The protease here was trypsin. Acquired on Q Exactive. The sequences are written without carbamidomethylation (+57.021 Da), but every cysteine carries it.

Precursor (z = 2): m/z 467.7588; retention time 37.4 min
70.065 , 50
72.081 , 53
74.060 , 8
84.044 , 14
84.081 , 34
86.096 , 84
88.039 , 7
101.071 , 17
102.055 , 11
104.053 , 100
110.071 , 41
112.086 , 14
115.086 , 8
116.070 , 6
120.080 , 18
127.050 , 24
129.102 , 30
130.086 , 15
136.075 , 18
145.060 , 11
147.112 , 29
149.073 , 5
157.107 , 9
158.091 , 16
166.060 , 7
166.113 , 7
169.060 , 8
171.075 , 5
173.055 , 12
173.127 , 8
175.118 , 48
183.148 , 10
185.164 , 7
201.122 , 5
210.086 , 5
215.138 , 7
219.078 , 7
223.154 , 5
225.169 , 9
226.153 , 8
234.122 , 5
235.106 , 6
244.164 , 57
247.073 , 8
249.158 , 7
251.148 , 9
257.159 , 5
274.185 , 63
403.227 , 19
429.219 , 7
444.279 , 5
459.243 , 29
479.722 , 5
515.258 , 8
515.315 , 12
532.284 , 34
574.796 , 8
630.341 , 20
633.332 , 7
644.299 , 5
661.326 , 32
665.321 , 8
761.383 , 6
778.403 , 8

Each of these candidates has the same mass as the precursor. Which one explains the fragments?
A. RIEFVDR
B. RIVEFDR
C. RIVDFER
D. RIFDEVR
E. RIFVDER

RIFDEVR, option D. The b and y ion matches total 3 for A, 3 for B, 3 for C, 7 for D and 3 for E.

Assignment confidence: very high, 99%
Marked peaks:
72.081,imm(V)
84.044,imm(E-18)
86.096,imm(L/I)
88.039,imm(D)
102.055,imm(E)
112.086,imm(R-17)
120.080,imm(F)
157.107,y1-18
158.091,y1-17
175.118,y1
257.159,y2-17
274.185,y2
403.227,y3
459.243,prec-17(2+)
515.258,b4-17
532.284,b4
633.332,a5
644.299,b5-17
661.326,b5
665.321,y5
761.383,y6-17
778.403,y6